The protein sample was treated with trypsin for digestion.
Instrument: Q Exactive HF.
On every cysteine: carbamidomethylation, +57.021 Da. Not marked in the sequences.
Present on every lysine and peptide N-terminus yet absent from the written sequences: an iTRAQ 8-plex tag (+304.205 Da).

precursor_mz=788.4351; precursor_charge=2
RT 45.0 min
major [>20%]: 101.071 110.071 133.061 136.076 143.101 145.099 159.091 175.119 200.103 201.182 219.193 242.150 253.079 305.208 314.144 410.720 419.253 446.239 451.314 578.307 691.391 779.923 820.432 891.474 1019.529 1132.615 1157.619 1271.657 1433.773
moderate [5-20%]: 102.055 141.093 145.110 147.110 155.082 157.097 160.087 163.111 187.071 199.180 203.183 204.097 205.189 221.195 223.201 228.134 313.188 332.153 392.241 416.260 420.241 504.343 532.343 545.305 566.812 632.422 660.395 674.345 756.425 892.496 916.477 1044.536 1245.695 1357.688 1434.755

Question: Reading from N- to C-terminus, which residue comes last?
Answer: Arginine, symbol R.

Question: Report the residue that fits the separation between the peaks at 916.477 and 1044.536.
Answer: The residue mass of glutamine (Q) is 128.059, which matches the gap of 128.059.

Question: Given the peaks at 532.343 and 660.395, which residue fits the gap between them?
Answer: Subtraction gives 128.052, which matches the residue mass of glutamine (Q) (128.059).

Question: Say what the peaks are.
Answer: [(101.071, "imm(Q)"), (102.055, "imm(E)"), (175.119, "y1"), (416.260, "y3"), (419.253, "b1"), (504.343, "a2"), (532.343, "b2"), (545.305, "y4"), (660.395, "b3"), (674.345, "y5"), (779.923, "prec-NH3(2+)"), (916.477, "y7"), (1044.536, "y8"), (1157.619, "y9"), (1271.657, "b8-NH3")]

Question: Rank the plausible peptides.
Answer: NLQEIEEQLR
Match probability: 99%
Close rivals: none found

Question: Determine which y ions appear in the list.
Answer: y1, y3, y4, y5, y7, y8 and y9.